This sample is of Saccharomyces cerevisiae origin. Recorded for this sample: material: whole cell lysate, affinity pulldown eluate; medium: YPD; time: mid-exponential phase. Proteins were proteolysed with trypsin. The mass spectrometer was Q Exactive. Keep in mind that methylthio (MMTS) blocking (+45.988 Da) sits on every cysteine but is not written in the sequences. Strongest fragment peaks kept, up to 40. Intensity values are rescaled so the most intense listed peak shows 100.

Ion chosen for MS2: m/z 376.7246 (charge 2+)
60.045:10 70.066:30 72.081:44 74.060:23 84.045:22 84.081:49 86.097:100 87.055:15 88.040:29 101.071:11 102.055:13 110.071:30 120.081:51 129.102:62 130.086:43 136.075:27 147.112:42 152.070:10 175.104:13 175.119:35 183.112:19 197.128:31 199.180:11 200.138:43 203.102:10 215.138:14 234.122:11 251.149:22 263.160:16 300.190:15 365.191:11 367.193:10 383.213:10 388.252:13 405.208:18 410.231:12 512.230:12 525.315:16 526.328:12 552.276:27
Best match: NLHGALK
Conf.: possible
Could also be: LHNGIAK - possible
Neutral mass: 751.435 Da
Peak annotations (best match):
84.081  immonium K-NH3
86.097  immonium L/I
87.055  a1
110.071  immonium H
129.102  y1-H2O
130.086  y1-NH3
147.112  y1
200.138  a2
263.160  y5++
365.191  b3
388.252  y4
525.315  y5